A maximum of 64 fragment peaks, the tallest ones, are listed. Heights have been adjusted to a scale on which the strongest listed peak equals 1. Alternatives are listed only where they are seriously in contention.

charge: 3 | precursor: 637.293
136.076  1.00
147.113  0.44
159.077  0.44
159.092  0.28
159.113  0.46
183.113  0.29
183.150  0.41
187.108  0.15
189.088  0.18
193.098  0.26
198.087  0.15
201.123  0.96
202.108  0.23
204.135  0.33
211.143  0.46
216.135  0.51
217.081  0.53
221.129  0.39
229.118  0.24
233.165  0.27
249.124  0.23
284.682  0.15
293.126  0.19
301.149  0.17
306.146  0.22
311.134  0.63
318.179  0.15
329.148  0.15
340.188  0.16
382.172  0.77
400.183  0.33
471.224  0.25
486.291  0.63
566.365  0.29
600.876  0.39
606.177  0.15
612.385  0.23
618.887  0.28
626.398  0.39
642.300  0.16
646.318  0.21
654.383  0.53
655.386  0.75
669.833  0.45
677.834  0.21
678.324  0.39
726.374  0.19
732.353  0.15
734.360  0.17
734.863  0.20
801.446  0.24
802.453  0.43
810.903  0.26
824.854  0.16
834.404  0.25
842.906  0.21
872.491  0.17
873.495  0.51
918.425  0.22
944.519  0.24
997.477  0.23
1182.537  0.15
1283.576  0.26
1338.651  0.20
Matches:
* ASGYTFTTYWM[Dioxidation]HWVK	0.25
* ASGYTFTTYWMHW[Dioxidation]VK	0.15
* anything else	0.60
Too few site-determining ions to place the modification firmly.
Measured neutral mass: 1908.857 Da
Annotation under the best match: 147.113 y1; 732.353 y5; 918.425 y6; 1182.537 y8; 1283.576 y9; 642.300 y9^2; 159.077 b2; 198.087 b3-H2O; 136.076 immonium Y; 159.092 immonium W

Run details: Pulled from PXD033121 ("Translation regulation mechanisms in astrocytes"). This sample is of Mus musculus origin. Digestion was done with trypsin. Tandem mass spectra were obtained on Q Exactive HF by means of HCD fragmentation.